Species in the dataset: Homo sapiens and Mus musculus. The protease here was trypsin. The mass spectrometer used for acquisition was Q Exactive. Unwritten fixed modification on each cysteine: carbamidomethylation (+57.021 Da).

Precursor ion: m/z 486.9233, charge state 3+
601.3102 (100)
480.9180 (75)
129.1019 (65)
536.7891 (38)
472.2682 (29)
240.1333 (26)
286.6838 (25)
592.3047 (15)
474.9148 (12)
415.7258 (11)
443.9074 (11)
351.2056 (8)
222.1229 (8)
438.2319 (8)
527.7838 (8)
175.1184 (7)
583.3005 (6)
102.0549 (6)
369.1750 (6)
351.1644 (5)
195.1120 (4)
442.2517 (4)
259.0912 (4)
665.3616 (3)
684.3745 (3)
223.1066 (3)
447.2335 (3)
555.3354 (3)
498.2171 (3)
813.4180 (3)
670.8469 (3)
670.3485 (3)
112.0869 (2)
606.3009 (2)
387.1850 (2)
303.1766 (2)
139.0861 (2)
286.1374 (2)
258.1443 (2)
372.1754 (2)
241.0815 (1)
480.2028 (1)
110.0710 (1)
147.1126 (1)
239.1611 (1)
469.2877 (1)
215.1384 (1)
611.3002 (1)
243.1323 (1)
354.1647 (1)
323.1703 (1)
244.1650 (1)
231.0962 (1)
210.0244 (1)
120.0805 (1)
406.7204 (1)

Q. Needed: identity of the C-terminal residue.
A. Residue: arginine (R).

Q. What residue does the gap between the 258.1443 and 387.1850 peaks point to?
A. The observed gap, 129.0407, agrees with the residue mass of glutamate (E), 129.0426.

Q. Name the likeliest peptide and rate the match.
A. EKEELEEIRQR
Assignment confidence: confident, 99%
Other candidates: none

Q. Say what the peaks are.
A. {"y1": 175.1184, "y2": 303.1766, "y4^2": 286.6838, "y5^2": 351.2056, "y6^2": 415.7258, "y7^2": 472.2682, "y8^2": 536.7891, "y9^2": 601.3102, "y10^2": 665.3616, "y10^3": 443.9074, "b2": 258.1443, "b3": 387.1850, "y3-17": 442.2517, "y4-17": 555.3354, "y5-17": 684.3745, "y6-17": 813.4180, "y6-18^2": 406.7204, "y8-18^2": 527.7838, "y9-18^2": 592.3047, "b2-18": 240.1333, "b3-18": 369.1750, "b4-18": 498.2171, "b5-18": 611.3002, "a1": 102.0549, "precursor-18^3": 480.9180, "int EL-28": 215.1384, "int EE-28": 231.0962, "int EE-18": 241.0815, "int EL": 243.1323, "int EE": 259.0912, "int EEL-18": 354.1647, "int EEL": 372.1754, "imm(R-17)": 112.0869}